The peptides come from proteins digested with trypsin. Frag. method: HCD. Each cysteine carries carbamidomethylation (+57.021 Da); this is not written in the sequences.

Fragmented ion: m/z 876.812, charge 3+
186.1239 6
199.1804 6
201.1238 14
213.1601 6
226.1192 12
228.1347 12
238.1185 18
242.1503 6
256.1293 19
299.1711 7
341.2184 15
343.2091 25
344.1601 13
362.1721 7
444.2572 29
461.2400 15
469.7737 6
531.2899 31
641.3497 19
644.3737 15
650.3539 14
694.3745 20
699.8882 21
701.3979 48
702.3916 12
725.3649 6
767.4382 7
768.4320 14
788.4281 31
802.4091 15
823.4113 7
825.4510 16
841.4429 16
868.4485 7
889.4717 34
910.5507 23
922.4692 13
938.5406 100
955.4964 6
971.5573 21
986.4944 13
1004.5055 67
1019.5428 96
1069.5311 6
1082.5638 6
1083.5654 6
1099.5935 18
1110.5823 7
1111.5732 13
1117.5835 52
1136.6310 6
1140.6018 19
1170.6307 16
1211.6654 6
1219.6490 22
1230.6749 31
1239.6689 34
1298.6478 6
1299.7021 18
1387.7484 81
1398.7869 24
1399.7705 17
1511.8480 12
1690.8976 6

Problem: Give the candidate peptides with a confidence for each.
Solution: TVSRPVQGIPTYVLLN(+0.98)TSGISTPAR
Reliability: near certain, 99%
Next best: none close

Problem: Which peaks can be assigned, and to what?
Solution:
- 201.1238: b2
- 213.1601: int(VL)
- 228.1347: int(VQ)
- 299.1711: int(QGI)
- 343.2091: y3
- 344.1601: int(PTY-H2O)
- 362.1721: int(PTY)
- 444.2572: b4
- 461.2400: int(PTYV)
- 469.7737: b9 2+
- 531.2899: y5
- 641.3497: b12-H2O 2+
- 644.3737: y6
- 650.3539: b12 2+
- 699.8882: b13 2+
- 701.3979: y7
- 768.4320: b7
- 788.4281: y8
- 825.4510: b8
- 889.4717: y9
- 910.5507: a9
- 938.5406: b9
- 986.4944: y10-H2O
- 1004.5055: y10
- 1099.5935: y11-H2O
- 1117.5835: y11
- 1136.6310: b11
- 1230.6749: y12
- 1299.7021: b12
- 1398.7869: b13
- 1511.8480: b14
- 1690.8976: y16